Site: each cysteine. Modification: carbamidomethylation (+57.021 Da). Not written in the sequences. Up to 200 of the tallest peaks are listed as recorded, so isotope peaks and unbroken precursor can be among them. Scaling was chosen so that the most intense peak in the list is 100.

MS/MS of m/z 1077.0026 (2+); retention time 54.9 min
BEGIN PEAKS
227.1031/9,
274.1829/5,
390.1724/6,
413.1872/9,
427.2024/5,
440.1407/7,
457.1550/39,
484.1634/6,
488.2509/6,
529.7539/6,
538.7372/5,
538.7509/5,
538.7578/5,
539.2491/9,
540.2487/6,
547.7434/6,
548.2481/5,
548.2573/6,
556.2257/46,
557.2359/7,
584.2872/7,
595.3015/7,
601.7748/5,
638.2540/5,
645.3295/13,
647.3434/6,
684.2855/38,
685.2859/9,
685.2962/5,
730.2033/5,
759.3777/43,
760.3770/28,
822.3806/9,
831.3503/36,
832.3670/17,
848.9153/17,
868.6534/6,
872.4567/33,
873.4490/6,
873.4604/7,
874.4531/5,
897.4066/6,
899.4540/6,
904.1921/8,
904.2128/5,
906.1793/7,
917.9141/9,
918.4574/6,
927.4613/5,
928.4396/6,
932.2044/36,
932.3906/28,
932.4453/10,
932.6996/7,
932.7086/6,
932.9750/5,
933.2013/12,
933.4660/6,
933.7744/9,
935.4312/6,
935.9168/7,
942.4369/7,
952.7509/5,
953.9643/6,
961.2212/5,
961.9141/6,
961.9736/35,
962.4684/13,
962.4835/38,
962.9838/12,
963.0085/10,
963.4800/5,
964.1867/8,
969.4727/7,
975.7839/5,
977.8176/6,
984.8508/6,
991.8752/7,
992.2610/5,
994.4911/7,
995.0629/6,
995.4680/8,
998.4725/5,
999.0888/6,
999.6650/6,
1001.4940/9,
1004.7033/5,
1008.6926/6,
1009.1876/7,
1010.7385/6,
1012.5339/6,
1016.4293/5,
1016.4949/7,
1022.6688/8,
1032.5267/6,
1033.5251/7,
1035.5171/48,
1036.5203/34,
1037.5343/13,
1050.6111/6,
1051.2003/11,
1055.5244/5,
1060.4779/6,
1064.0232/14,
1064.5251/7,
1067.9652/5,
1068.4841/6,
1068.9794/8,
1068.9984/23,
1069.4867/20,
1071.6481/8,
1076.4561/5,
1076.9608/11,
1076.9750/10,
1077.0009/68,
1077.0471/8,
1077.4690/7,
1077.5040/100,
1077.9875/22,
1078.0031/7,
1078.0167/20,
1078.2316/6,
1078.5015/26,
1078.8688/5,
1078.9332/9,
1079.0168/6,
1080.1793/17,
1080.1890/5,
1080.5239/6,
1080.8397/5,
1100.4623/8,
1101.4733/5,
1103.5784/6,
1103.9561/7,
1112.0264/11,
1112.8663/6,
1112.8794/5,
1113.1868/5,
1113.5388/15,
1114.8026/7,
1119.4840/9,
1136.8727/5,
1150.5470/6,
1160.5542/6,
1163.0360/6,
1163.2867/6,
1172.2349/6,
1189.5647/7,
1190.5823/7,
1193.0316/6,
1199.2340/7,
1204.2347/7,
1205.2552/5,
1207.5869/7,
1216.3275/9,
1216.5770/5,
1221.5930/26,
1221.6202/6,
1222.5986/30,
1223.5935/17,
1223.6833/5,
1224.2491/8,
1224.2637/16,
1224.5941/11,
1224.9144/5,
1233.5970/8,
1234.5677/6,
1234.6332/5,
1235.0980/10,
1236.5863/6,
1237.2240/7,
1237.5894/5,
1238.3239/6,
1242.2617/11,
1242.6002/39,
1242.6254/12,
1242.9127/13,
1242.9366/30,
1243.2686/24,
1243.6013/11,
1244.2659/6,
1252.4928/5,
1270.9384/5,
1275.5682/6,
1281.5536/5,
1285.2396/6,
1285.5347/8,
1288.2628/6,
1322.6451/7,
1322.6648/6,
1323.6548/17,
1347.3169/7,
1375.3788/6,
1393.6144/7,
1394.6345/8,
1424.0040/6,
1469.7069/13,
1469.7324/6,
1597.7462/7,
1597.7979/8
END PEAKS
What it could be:
* DDPEVQFTWYINNEQVR	99%
PTMs: none
Molecular formula: C96H137N25O32
Error: +2.1 ppm
Matched intensity: 39%
Bonds covered: 11 of 16
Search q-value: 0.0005
Observed mass: 2151.991 Da
Peptide ends: one end was not made by the enzyme
Marked peaks: 274.1829 y2, 457.1550 b4, 556.2257 b5, 645.3295 y5, 684.2855 b6, 685.2859 b6+i, 759.3777 y6, 760.3770 y6+i, 831.3503 b7, 848.9153 y13^2, 872.4567 y7, 873.4604 y7+i, 932.3906 b8, 961.9736 y15^2, 962.4684 y15^2+i, 962.4835 y15^2+i, 962.9838 y15^2+2i, 963.4800 y15^2+3i, 1035.5171 y8, 1036.5203 y8+i, 1068.4841 precursor-NH3^2, 1068.9794 precursor-NH3^2+i, 1069.4867 precursor-NH3^2+2i, 1077.0009 precursor^2, 1077.5040 precursor^2+i, 1078.0031 precursor^2+2i, 1100.4623 b9-H2O, 1101.4733 b9-H2O+i, 1221.5930 y9, 1222.5986 y9+i, 1223.5935 y9+2i, 1281.5536 b10, 1322.6451 y10, 1394.6345 b11, 1469.7069 y11, 1597.7979 y12

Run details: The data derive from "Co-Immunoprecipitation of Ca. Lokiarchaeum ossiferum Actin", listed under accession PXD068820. Organism of origin: Candidatus Lokiarchaeum ossiferum. Sample conditions: material: formaldehyde-crosslinked cell lysate; treatment: anti-Lokiactin antibody pull-down; extract: immunoprecipitation, on-bead digest. Proteolysis: trypsin. Instrument of acquisition: timsTOF HT.